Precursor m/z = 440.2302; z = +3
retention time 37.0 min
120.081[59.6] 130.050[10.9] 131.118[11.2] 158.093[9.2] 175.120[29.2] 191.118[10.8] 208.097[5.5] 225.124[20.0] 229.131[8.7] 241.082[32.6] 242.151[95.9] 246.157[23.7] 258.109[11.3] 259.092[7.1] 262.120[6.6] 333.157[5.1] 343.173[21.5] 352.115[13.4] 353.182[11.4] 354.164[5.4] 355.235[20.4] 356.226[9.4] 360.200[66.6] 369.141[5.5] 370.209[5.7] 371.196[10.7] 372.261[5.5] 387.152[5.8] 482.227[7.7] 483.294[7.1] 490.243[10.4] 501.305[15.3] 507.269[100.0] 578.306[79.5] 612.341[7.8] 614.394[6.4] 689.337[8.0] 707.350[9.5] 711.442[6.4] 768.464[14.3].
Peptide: LQIQEEAFNAR
Confidence: 99%
Modified residues: none; Molecular formula: C57H91N17O19; Monoisotopic mass: 1317.6677 Da; Species: Homo sapiens; Order taken from the database: L1-Q2
Explained peaks:
120.081[59.6](Imm-F) 130.050[10.9](unassigned) 131.118[11.2](unassigned) 158.093[9.2](y1-NH3) 175.120[29.2](y1) 191.118[10.8](unassigned) 208.097[5.5](unassigned) 225.124[20.0](b2-NH3) 229.131[8.7](y2-NH3) 241.082[32.6](internal EE-H2O) 242.151[95.9](b2) 246.157[23.7](y2) 258.109[11.3](internal QE) 259.092[7.1](internal EE) 262.120[6.6](internal FN) 333.157[5.1](internal AFN) 343.173[21.5](y3-NH3) 352.115[13.4](unassigned) 353.182[11.4](internal IQE-H2O) 354.164[5.4](unassigned) 355.235[20.4](b3) 356.226[9.4](unassigned) 360.200[66.6](y3) 369.141[5.5](internal QEE-H2O) 370.209[5.7](internal QIQ) 371.196[10.7](internal IQE) 372.261[5.5](unassigned) 387.152[5.8](internal QEE) 482.227[7.7](unassigned) 483.294[7.1](b4) 490.243[10.4](y4-NH3) 501.305[15.3](unassigned) 507.269[100.0](y4) 578.306[79.5](y5) 612.341[7.8](b5) 614.394[6.4](unassigned) 689.337[8.0](y6-H2O) 707.350[9.5](y6) 711.442[6.4](unassigned) 768.464[14.3](unassigned).

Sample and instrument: Organism: Homo sapiens. For digestion, trypsin was used. Note that fragmentation was by HCD.